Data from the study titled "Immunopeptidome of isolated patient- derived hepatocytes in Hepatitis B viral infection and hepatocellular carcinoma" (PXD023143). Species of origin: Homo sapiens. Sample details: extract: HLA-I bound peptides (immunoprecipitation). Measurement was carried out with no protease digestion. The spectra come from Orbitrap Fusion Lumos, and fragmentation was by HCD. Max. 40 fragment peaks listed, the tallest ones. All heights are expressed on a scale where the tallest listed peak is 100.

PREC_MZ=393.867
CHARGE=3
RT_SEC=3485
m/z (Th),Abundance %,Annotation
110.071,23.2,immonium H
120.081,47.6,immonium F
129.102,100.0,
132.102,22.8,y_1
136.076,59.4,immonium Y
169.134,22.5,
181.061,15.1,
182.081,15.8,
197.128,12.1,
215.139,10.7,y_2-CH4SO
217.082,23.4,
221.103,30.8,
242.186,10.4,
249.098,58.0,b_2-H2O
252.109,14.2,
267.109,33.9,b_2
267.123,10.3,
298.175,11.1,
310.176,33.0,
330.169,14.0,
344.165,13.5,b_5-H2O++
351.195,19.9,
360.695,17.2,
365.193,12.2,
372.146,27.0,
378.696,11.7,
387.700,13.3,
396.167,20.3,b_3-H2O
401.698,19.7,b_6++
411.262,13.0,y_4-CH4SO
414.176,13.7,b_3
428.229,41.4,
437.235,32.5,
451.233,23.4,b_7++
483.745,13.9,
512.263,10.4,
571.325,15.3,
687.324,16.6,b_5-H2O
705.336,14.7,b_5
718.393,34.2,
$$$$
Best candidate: EHFKYPVM[Oxidation]I [0.99]
PTMs: oxidation on M8
Chemical formula: C56H82N12O14S
Theoretical neutral mass: 1178.5794 Da
Protein match: Mitochondrial enolase superfamily member 1 (ENOSF1, Q7L5Y1)
Residues: 393-401
Organism: Homo sapiens
Stretches of unproven order: E1-H2, K4-Y5